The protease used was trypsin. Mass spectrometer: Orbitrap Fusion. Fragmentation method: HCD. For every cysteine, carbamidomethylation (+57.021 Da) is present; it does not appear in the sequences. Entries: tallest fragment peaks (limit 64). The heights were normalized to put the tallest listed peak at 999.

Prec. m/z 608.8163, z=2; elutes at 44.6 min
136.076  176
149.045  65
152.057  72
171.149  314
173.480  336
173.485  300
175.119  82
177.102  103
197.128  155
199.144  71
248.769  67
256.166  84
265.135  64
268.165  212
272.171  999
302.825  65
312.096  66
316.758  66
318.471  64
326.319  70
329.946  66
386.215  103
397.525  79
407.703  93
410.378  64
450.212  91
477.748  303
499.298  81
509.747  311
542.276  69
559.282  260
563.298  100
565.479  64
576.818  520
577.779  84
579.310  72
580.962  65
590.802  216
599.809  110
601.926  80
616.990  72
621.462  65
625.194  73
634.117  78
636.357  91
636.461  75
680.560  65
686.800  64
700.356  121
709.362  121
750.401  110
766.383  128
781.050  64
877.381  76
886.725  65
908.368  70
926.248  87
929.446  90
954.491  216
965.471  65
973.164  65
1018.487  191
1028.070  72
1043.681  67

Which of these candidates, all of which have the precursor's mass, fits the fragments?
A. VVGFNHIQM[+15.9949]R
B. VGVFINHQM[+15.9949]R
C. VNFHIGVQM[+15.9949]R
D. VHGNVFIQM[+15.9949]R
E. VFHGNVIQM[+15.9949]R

VVGFNHIQM[+15.9949]R, option A. Matching b and y ions: 10 for A, 5 for B, 3 for C, 4 for D and 4 for E.

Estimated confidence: 99%
Annotation: 171.15 [a2], 175.12 [y1], 199.14 [b2], 256.17 [b3], 386.22 [y3-CH4SO], 407.70 [y6²⁺], 450.21 [y3], 477.75 [y8-CH4SO²⁺], 499.30 [y4-CH4SO], 509.75 [y8²⁺], 559.28 [y9²⁺], 563.30 [y4], 576.82 [prec-CH4SO²⁺], 599.81 [prec-H2O²⁺], 636.36 [y5-CH4SO], 700.36 [y5], 750.40 [y6-CH4SO], 954.49 [y8-CH4SO], 1018.49 [y8]